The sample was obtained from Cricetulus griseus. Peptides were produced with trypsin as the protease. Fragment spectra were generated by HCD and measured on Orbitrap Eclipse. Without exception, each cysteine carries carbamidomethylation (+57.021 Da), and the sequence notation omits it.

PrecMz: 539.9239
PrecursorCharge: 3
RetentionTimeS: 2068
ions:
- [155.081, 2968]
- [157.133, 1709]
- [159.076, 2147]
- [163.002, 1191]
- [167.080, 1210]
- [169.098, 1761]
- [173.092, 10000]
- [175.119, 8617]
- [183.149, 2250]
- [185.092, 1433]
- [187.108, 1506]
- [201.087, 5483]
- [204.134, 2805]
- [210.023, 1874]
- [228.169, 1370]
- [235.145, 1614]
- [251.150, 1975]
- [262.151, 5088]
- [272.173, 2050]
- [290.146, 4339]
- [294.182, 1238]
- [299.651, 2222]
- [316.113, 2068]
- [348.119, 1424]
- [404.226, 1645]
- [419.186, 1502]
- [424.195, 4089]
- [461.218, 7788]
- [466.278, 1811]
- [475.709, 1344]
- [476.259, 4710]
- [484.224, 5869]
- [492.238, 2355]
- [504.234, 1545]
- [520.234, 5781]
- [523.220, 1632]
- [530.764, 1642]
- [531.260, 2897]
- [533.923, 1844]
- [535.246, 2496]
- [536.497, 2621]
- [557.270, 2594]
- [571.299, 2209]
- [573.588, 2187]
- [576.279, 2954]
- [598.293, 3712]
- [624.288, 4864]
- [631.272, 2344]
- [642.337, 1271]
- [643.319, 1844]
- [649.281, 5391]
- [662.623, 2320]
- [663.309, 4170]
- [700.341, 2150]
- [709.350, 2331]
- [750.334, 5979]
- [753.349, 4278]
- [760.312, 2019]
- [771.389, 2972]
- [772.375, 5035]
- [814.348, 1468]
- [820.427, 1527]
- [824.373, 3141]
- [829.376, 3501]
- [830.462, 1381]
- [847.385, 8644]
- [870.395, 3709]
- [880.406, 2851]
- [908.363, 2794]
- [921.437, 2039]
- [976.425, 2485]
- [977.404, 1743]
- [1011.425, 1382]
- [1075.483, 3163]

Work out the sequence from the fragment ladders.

For the precursor at m/z 539.9239 in charge state 3+, the neutral mass is 1616.750 Da.

y ions read from the C-terminal end; the starting point is water plus a proton (19.018):
y1 175.119: +156.101 = R
y2 290.146: +115.027 = D
y3 419.186: +129.040 = E
y4 520.234: +101.048 = T
y5 649.281: +129.047 = E
y6 750.334: +101.053 = T
y7 847.385: +97.051 = P
y8 976.425: +129.040 = E
y9 1075.483: +99.058 = V
From the final y ion to the full peptide (MH+): 542.27 = an unread stretch

The b series is read from the N-terminus and starts from a proton (1.007):
b2 201.087: +200.080 = maybe A + E; order not shown
b3 316.113: +115.026 = D
b 642.337: +326.224 = an unread stretch
b 771.389: +129.052 = E

Across the two ladders, b 316.113 to the complement of y 1075.483: 227.17 = maybe K + V; order not shown

These singly charged ions give only part of the sequence: {200.080}D{227.17}VEPTETEDR.

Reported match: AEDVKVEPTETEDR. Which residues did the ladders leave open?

200.080 = AE (calculated 200.080)
227.17 = VK (calculated 227.163)
The peptide's calculated mass is 1616.753 Da.

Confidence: very high, 99%
Matched peaks:
y1: 175.12
y2: 290.15
y3: 419.19
y4: 520.23
y5: 649.28
y6: 750.33
y7: 847.39
y7²⁺: 424.20
y8: 976.43
y9: 1075.48
y12²⁺: 709.35
b2: 201.09
b3: 316.11
b6: 642.34
b7: 771.39
y5-H2O: 631.27
y7-H2O: 829.38
y11-NH3²⁺: 643.32
y12-H2O²⁺: 700.34
a2: 173.09
prec-H2O³⁺: 533.92